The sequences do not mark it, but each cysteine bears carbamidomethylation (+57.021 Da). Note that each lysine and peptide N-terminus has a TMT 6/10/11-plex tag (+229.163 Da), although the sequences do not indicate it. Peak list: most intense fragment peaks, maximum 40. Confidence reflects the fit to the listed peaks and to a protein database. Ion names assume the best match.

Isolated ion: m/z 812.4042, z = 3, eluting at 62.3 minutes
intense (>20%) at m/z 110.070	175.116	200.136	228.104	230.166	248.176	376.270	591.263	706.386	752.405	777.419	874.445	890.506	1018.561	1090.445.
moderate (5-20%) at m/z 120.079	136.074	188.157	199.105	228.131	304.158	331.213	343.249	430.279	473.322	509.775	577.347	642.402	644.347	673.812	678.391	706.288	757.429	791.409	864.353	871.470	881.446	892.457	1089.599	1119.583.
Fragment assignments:
m/z 376.27: y(1)
m/z 752.41: y(4)
m/z 881.45: y(5)
m/z 673.81: y(9)(2+)
m/z 331.21: b(1)
m/z 430.28: b(2)
m/z 577.35: b(3)
m/z 706.39: b(4)
m/z 777.42: b(5)
m/z 890.51: b(6)
m/z 1018.56: b(7)
m/z 1089.60: b(8)
m/z 678.39: a(4)
m/z 110.07: immonium H
m/z 120.08: immonium F
m/z 230.17: tag ion
Putative peptide: TVFEALQAPACHENM[Dioxidation]VK 0.85; or another sequence or form 0.15
Molecular formula: C100[13C]8H173N25[15N]2O32S2 | Calculated monoisotopic mass: 2434.2390 Da | Precursor mass error: -19.8 ppm | Protein match: AP-2 complex subunit alpha-1 (Ap2a1, P17426) | Location: 482-498 | Residues whose order the peaks leave open: P9-H12, N14-V16

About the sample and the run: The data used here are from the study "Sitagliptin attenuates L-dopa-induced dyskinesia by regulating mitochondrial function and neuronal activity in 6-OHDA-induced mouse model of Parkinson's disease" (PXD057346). Material from Mus musculus was analysed. The sample: run type: fraction series; material: striatum; mixed conditions: vehicle + L-dopa and sitagliptin + L-dopa; fraction: fraction 07. Proteolysis was carried out with trypsin. MS/MS on Orbitrap Exploris 240, fragmentation by HCD.